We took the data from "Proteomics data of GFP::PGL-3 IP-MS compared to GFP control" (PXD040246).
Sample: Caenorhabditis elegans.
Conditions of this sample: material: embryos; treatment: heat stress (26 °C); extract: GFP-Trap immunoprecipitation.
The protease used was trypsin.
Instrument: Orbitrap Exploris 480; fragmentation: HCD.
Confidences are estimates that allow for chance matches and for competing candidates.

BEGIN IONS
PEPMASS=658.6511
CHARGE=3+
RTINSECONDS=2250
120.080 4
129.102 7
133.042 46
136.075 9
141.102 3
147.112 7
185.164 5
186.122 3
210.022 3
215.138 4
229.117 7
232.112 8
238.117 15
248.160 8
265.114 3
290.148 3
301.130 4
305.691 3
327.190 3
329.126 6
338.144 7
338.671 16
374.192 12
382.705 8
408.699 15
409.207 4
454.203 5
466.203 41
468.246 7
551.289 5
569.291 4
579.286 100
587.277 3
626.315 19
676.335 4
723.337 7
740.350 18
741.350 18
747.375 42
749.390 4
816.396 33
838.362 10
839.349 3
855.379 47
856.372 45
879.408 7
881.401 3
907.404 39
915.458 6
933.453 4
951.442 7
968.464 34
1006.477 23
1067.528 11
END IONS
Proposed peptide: [Acetyl]-SAHQLPAC[Carbamidomethyl]VIDNGTGYTK
Confidence: 99%
Formula: C84H132N24O29S
Error: +0.1 ppm
Protein's organism: Caenorhabditis elegans
Precursor neutral mass: 1972.931 Da
Interpreted peaks: 147.112 y1, 248.160 y2, 468.246 y4, 569.291 y5, 626.315 y6, 740.350 y7, 855.379 y8, 968.464 y9, 1067.528 y10, 338.144 b3, 466.203 b4, 579.286 b5, 290.148 b5²⁺, 676.335 b6, 338.671 b6²⁺, 747.375 b7, 374.192 b7²⁺, 907.404 b8, 454.203 b8²⁺, 1006.477 b9, 129.102 y1-H2O, 723.337 y7-NH3, 838.362 y8-NH3, 951.442 y9-NH3, 551.289 a5, 879.408 a8, 229.117 internal-ID, 265.114 internal-YT, 329.126 internal-PAC[Carbamidomethyl], 133.042 immonium C(cam), 136.075 immonium Y